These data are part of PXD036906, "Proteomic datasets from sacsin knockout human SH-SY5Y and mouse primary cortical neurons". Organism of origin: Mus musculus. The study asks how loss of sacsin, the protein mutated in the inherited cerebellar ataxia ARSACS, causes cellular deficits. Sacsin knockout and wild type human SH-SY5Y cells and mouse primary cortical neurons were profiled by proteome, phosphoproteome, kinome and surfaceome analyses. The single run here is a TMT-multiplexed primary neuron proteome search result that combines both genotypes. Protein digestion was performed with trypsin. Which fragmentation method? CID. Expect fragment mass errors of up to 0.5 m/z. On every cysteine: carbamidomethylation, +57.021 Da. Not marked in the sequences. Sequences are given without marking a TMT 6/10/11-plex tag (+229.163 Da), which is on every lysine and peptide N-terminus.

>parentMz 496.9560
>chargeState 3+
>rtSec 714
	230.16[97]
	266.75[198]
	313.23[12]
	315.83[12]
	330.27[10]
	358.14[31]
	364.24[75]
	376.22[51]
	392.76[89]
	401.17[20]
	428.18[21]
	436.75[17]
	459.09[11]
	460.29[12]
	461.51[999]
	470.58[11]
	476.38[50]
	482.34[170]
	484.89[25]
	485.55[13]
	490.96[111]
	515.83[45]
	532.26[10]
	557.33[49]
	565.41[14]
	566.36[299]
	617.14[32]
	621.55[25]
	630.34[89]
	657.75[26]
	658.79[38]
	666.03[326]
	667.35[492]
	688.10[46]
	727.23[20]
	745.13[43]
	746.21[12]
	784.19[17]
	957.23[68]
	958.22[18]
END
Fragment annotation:
376.22  y(1)+ +K
266.75  y(2)++ +R
515.83  y(8)++
566.36  y(9)++ +T
230.16  b(2)++ +QT
617.14  b(4)+ +GT
688.10  b(5)+ +A
745.13  b(6)+ +G
957.23  b(8)+ +PD
630.34  y(3)-NH3+
490.96  prec-H2O+++
746.21  b(6)+ isotope
958.22  b(8)+ isotope
Proposed sequence: QTGTAGPDRK
Confidence: very high
Other possibilities: none in contention
Modified residues: only the fixed ones | Calculated mass: 1487.8462 Da | Precursor error: -0.0 ppm | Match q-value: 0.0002 | Precursor neutral mass: 1487.846 Da